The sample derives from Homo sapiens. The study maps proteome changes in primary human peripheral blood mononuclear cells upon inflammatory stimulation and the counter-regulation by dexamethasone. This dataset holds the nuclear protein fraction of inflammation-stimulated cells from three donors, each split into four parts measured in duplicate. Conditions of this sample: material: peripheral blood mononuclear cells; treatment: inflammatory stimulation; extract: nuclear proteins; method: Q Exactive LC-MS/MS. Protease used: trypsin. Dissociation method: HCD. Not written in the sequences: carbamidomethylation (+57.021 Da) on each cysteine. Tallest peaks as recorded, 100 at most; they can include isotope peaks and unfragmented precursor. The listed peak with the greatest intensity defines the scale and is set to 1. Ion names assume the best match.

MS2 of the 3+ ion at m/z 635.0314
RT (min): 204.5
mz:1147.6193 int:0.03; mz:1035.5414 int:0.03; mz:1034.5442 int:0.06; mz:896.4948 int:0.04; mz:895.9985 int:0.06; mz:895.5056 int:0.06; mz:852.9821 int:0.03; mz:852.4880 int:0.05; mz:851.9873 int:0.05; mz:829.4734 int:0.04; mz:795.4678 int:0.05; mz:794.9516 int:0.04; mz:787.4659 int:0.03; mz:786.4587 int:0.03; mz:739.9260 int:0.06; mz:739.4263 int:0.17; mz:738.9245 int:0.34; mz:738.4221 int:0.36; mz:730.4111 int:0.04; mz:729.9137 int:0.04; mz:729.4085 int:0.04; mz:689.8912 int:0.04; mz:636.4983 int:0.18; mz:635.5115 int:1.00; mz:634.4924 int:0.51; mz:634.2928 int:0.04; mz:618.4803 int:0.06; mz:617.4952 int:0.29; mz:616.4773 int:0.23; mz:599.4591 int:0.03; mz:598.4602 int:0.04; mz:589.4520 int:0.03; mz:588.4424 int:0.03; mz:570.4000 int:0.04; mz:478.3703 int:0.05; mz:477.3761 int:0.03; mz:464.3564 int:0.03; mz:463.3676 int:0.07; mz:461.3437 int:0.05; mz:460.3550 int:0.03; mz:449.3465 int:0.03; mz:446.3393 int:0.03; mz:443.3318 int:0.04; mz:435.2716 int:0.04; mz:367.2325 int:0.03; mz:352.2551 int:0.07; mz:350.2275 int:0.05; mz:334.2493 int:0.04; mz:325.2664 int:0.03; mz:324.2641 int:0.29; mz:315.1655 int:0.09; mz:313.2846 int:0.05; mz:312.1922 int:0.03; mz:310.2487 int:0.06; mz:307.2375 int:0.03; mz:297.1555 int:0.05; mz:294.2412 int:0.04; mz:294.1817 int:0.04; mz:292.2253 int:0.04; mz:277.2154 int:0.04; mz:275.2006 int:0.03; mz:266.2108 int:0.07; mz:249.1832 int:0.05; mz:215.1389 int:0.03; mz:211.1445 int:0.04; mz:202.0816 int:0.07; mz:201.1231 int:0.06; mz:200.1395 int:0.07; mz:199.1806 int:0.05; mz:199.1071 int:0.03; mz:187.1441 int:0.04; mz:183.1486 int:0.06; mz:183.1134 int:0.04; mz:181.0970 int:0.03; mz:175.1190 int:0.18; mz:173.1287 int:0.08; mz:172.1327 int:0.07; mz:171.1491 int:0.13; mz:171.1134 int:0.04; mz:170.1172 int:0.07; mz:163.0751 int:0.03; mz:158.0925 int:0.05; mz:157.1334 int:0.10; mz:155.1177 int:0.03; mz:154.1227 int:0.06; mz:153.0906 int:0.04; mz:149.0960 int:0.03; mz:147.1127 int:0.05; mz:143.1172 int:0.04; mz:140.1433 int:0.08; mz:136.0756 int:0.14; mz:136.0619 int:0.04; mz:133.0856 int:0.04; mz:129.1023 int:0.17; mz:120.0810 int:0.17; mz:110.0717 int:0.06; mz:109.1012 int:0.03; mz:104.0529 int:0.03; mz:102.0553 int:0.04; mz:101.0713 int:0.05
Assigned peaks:
m/z 175.1190: y1 +R
m/z 435.2716: y3 +FL
m/z 689.8912: y11^2+
m/z 738.4221: y12^2+ +P
m/z 851.9873: y14^2+ +NL
m/z 895.5056: y15^2+ +S
m/z 201.1231: b2 +LS
m/z 315.1655: b3 +N
m/z 158.0925: y1-NH3
m/z 1034.5442: y8-NH3
m/z 1147.6193: y9-NH3
m/z 729.9137: y12-NH3^2+
m/z 786.4587: y13-NH3^2+
m/z 183.1134: b2-H2O
m/z 297.1555: b3-H2O
m/z 173.1287: a2
m/z 294.1817: int LPT-H2O
m/z 312.1922: int LPT
m/z 102.0553: imm(E)
m/z 104.0529: imm(M)
m/z 120.0810: imm(F)
m/z 730.4111: y12-NH3^2+ M+1
m/z 738.9245: y12^2+ M+1
m/z 739.4263: y12^2+ M+2
m/z 739.9260: y12^2+ M+3
m/z 852.4880: y14^2+ M+1
m/z 852.9821: y14^2+ M+2
m/z 1035.5414: y8-NH3 M+1
ID: LSNLPTLISMRLEFLR
Match probability: 0.90
Close rivals: none found
Modifications: none
Chemical formula: C86H147N23O23S
Mass error: -2.0 ppm
Share of listed intensity explained: 28%
Species: Homo sapiens
Order not shown by the fragments: T6-E13, F14-L15